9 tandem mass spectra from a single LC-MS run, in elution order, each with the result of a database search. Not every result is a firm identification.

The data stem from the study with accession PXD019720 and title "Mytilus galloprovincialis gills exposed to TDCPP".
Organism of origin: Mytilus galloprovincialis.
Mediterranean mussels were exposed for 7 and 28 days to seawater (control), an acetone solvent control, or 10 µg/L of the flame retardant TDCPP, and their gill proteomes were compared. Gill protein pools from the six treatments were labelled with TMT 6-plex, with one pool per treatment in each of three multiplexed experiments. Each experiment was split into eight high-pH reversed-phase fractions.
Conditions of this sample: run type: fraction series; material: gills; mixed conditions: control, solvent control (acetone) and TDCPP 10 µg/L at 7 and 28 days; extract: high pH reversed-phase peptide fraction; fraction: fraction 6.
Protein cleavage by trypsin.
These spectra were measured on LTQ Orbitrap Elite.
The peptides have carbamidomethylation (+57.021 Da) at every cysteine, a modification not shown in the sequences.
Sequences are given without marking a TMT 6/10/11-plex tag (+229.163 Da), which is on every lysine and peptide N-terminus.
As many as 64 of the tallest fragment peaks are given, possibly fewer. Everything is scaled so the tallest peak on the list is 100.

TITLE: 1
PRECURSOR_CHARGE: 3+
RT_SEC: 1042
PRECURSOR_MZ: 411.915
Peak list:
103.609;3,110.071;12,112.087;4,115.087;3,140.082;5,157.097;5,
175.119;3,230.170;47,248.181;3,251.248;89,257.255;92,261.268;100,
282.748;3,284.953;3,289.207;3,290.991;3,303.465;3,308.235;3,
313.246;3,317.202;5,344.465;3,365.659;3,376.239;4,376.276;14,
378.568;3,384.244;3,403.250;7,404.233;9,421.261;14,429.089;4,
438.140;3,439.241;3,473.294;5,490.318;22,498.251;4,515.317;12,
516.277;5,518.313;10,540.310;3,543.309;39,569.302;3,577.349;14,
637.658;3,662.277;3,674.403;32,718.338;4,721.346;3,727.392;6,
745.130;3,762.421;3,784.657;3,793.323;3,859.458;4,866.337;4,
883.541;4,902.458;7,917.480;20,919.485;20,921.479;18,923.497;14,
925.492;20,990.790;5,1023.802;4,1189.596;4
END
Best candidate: SSRPSNK
Confidence: 95%
Competing matches: none
Fragment ions:
112.087 imm(R-NH3)
230.170 whole tag
289.207 a1
317.202 b1
376.239 a2
376.276 y1
404.233 b2
473.294 y2-NH3
490.318 y2
543.309 b3-NH3
577.349 y3
674.403 y4
727.392 b5-NH3

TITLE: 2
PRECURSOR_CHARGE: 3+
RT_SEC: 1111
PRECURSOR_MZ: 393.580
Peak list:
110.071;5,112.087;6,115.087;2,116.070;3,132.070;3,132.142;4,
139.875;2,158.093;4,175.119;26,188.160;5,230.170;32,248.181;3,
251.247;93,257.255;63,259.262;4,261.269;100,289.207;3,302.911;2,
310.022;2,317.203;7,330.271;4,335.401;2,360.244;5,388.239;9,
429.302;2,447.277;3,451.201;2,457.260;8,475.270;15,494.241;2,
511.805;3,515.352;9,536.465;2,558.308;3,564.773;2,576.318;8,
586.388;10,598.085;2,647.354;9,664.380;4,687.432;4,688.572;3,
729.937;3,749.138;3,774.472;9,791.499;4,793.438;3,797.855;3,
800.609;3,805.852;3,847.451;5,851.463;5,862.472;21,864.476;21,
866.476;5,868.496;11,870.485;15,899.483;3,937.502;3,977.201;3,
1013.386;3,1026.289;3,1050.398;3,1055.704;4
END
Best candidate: SASTAKR
Confidence: 90%
Competing matches: none
Fragment ions:
112.087 imm(R-NH3)
158.093 y1-NH3
175.119 y1
230.170 whole tag
289.207 a1
317.203 b1
360.244 a2
388.239 b2
447.277 a3
457.260 b3-H2O
475.270 b3
515.352 y2-NH3
558.308 b4-H2O
576.318 b4
586.388 y3-NH3
647.354 b5
687.432 y4-NH3
774.472 y5-NH3
791.499 y5

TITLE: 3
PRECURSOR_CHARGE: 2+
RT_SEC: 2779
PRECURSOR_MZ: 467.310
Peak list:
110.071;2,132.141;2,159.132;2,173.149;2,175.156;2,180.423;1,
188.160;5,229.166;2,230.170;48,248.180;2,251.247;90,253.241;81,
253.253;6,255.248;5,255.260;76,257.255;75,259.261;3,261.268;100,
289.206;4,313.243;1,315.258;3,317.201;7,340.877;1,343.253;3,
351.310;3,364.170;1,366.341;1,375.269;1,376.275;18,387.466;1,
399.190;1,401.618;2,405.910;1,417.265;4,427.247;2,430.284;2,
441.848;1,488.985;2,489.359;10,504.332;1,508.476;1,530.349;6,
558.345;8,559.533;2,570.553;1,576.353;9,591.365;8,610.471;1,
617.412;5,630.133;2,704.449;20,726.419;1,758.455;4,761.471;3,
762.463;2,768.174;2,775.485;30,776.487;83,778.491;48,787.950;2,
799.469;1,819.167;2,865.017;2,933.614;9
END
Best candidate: no confident match

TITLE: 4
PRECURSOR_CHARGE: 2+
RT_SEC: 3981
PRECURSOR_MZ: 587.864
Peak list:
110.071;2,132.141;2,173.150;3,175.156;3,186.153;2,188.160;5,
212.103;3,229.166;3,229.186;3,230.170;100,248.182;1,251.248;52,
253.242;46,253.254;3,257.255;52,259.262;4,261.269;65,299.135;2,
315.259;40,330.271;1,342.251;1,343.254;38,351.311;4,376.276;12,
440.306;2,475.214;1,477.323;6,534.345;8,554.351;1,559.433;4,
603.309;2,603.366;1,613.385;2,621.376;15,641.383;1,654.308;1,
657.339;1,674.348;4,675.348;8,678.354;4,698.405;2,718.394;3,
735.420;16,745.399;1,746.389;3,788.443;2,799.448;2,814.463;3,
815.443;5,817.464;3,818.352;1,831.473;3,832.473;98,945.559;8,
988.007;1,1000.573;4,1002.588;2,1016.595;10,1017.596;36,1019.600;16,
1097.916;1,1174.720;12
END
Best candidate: IPNSGTK
Confidence: 50%
Competing matches: none
Fragment ions:
230.170 whole tag
299.135 internal PNS
315.259 a1
343.254 b1
376.276 y1
440.306 b2
477.323 y2
534.345 y3
554.351 b3
603.366 y4-H2O
613.385 a4
621.376 y4
641.383 b4
698.405 b5
718.394 y5-NH3
735.420 y5
799.448 b6
814.463 y6-H2O
815.443 y6-NH3
832.473 y6
1174.720 prec

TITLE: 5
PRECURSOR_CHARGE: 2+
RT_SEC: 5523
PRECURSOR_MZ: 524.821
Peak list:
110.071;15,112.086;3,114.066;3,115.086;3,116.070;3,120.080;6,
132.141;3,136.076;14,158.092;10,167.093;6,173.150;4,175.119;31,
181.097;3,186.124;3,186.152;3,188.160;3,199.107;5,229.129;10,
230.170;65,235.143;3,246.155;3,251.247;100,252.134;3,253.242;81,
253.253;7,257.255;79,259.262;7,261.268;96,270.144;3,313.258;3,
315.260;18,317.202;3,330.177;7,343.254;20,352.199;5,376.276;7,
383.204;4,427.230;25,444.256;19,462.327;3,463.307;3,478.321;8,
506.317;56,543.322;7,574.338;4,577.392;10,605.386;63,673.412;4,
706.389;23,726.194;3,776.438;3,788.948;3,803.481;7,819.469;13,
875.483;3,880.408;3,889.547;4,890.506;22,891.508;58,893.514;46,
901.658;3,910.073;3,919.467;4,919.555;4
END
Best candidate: IYVPTAR
Confidence: 60%
Competing matches: none
Fragment ions:
112.086 imm(R-NH3)
136.076 imm(Y)
158.092 y1-NH3
175.119 y1
229.129 y2-NH3
230.170 whole tag
246.155 y2
252.134 internal PTA-H2O
270.144 internal PTA
315.260 a1
330.177 y3-NH3
343.254 b1
427.230 y4-NH3
444.256 y4
478.321 a2
506.317 b2
543.322 y5
577.392 a3
605.386 b3
706.389 y6
803.481 b5

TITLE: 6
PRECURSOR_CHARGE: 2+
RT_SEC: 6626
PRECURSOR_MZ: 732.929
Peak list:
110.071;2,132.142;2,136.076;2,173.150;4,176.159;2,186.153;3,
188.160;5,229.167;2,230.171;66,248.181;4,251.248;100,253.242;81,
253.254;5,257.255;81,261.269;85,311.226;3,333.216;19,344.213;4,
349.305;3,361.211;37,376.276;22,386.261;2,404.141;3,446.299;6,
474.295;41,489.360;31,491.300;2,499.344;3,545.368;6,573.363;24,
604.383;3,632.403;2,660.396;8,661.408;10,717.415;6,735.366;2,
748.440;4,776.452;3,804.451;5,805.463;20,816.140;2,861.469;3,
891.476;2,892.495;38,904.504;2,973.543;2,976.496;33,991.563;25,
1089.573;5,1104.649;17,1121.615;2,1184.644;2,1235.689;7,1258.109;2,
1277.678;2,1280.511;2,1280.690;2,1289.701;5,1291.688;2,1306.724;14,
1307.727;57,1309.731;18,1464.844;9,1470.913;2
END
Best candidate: MLVSGSGDIK
Confidence: 99%
Competing matches: none
Fragment ions:
230.171 whole tag
333.216 a1
361.211 b1
376.276 y1
446.299 a2
474.295 b2
489.360 y2
545.368 a3
573.363 b3
604.383 y3
632.403 a4
660.396 b4
661.408 y4
717.415 b5
748.440 y5
776.452 a6
804.451 b6
805.463 y6
861.469 b7
892.495 y7
973.543 y8-H2O
976.496 b8
991.563 y8
1089.573 b9
1104.649 y9
1464.844 prec

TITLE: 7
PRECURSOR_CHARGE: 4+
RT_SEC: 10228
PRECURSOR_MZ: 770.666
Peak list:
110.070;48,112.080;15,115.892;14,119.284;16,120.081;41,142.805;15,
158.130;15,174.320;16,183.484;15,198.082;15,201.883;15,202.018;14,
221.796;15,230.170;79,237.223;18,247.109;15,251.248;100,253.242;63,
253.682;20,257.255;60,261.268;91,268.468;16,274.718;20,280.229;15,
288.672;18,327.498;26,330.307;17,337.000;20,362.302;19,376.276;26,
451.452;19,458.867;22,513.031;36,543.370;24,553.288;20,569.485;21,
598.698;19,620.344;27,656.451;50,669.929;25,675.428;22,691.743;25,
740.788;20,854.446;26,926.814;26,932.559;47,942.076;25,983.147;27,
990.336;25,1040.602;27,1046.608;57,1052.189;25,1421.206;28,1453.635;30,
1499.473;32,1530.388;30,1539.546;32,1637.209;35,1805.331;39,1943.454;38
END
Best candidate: ISILFENLHNMKPDDAYEDK
Confidence: 80%
Competing matches: none
Fragment ions:
110.070 imm(H)
120.081 imm(F)
230.170 whole tag
376.276 y1
543.370 b3
620.344 y3
656.451 b4
854.446 y5
932.559 b6
1046.608 b7

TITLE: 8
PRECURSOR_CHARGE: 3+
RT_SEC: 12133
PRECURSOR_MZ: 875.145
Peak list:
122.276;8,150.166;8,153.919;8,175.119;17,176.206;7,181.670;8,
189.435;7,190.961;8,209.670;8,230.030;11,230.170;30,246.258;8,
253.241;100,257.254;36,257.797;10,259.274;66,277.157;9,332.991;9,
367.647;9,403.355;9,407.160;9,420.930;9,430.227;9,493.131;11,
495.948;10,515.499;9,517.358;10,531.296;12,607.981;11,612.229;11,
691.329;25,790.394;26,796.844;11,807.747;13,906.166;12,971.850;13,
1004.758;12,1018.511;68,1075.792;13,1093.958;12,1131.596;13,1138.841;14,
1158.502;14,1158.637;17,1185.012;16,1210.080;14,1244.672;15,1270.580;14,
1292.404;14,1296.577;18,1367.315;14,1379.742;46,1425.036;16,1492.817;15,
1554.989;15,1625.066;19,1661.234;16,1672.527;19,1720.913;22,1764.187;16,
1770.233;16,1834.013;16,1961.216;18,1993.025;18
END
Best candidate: ATECVLDLLTEFNKVQER
Confidence: 90%
Competing matches: none
Fragment ions:
175.119 y1
230.170 whole tag
531.296 b3
691.329 b4
790.394 b5
1018.511 b7
1131.596 b8
1244.672 b9
1379.742 y9
1492.817 y10
1720.913 y12
1834.013 y13

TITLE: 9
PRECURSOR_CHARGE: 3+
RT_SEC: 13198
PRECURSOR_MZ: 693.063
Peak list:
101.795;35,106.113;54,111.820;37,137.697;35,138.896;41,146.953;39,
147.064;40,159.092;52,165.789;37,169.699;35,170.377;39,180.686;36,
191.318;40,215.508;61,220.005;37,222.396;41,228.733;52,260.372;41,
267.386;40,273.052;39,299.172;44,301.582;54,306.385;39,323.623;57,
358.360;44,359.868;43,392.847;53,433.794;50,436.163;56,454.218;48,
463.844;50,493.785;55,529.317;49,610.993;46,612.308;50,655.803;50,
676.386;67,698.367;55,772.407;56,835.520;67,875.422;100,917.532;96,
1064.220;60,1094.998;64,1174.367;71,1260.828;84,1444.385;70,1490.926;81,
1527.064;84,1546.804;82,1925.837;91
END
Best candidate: VEAFIAGWGLDEALK
Confidence: 60%
Competing matches: none
Fragment ions:
159.092 imm(W)
529.317 b3
676.386 b4
917.532 b7